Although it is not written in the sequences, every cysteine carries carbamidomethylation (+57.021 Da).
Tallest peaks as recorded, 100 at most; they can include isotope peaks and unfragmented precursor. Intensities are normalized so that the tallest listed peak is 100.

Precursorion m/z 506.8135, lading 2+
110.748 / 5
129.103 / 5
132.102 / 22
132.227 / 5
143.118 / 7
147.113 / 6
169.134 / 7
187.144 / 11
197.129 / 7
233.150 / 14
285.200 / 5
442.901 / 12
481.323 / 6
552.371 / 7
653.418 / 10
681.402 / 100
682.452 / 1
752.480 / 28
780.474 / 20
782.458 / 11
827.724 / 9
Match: KRPVAEVTI [0.99]
Chemical formula: C45H81N13O13
Cleavages seen: 6 of 8
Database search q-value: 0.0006
Source protein: Protein-export membrane protein SecF (secF, A0AA87NSH6)
Residues: 404-412
Observed mass: 1011.612 Da
Residues the ladder does not order: K1-R2, P3-V4
Peak identities:
132.102	y1
169.134	PV-CO internal
197.129	PV internal
233.150	y2
285.200	b2
481.323	b4
552.371	b5
681.402	b6
752.480	a7
780.474	b7

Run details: Experimental condition: material: cell pellet. Peptides were produced with trypsin as the protease. Instrument | Q Exactive.